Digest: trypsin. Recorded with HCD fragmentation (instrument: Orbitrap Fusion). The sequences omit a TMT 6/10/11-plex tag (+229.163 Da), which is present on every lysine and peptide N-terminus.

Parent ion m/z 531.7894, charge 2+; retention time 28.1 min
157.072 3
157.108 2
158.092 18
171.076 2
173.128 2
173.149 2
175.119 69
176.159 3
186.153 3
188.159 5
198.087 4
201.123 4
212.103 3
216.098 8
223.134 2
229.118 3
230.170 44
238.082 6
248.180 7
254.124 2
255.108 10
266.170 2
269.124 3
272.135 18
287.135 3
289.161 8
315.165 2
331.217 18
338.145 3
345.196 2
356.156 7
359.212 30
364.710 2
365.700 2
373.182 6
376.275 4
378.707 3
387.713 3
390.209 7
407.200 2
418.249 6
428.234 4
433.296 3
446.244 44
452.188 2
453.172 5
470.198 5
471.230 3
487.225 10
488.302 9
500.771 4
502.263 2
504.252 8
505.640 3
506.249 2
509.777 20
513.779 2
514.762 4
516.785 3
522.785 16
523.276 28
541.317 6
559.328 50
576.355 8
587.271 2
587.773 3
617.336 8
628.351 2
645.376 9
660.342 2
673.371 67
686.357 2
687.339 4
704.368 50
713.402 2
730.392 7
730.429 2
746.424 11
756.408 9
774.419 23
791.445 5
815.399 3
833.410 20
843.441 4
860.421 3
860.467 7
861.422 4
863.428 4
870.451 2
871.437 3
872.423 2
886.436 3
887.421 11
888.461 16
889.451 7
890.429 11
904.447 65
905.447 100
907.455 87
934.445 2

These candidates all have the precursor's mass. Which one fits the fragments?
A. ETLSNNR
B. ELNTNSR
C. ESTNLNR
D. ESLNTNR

D, sequence ESLNTNR. b and y ions matched: 6 for A, 4 for B, 8 for C and 12 for D.

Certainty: 0.99
Interpreted peaks: y1 (175.119) | y2 (289.161) | y3 (390.209) | y4 (504.252) | y5 (617.336) | y6 (704.368) | b1 (359.212) | b2 (446.244) | b3 (559.328) | b4 (673.371) | b5 (774.419) | b6 (888.461) | y1-H2O (157.108) | y1-NH3 (158.092) | y2-NH3 (272.135) | y3-NH3 (373.182) | y4-NH3 (487.225) | y6-H2O (686.357) | y6-NH3 (687.339) | b2-H2O (428.234) | b3-H2O (541.317) | b5-H2O (756.408) | b6-H2O (870.451) | b6-NH3 (871.437) | a1 (331.217) | a2 (418.249) | a4 (645.376) | a5 (746.424) | a6 (860.467) | precursor-H2O++ (522.785) | precursor-NH3++ (523.276) | internal-SL-CO (173.128) | internal-NT-H2O (198.087) | internal-SL (201.123) | internal-NT (216.098) | internal-SLN (315.165) | intact tag (230.170)